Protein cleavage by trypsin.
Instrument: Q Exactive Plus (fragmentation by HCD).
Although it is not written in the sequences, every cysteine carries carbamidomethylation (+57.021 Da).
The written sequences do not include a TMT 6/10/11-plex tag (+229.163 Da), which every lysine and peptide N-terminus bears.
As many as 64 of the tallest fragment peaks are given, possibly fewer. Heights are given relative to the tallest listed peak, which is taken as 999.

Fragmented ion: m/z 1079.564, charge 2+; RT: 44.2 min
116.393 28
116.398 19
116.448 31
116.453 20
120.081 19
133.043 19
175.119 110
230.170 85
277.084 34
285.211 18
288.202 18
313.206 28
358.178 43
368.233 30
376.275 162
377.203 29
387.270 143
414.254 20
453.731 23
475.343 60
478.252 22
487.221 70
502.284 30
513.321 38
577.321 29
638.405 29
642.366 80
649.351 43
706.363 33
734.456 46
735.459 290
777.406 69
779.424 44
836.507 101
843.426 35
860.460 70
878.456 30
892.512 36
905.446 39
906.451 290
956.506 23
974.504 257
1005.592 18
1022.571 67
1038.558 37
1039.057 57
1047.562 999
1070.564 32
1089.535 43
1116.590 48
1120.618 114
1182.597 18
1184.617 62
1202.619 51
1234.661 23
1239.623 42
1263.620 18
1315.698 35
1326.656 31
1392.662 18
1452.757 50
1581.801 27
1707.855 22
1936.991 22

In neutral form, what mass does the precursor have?
Result 2157.113 Da; calc: (m/z − 1.00728) × 2.

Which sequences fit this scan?
1) M(ox)TVEHLLDNPNFDVIR (very strong)

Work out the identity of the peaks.
1047.562 = prec-CH4SO 2+, 974.504 = y8, 387.270 = y3, 1120.618 = b8-CH4SO, 175.119 = y1, 230.170 = whole tag, 642.366 = b4-CH4SO, 860.460 = y7, 1184.617 = b8, 1202.619 = y10, 1452.757 = y12, 779.424 = b5-CH4SO, 1089.535 = y9, 649.351 = y11-H2O 2+, 513.321 = b3-CH4SO, 892.512 = b6-CH4SO, 1315.698 = y11, 843.426 = b5, 706.363 = b4, 1070.564 = prec-H2O 2+, 577.321 = b3, 377.203 = b1, 1581.801 = y13, 956.506 = b6, 1234.661 = b9-CH4SO, 478.252 = b2, 1707.855 = b13-CH4SO, 414.254 = b2-CH4SO, 120.081 = immonium F, 1005.592 = b7-CH4SO, 288.202 = y2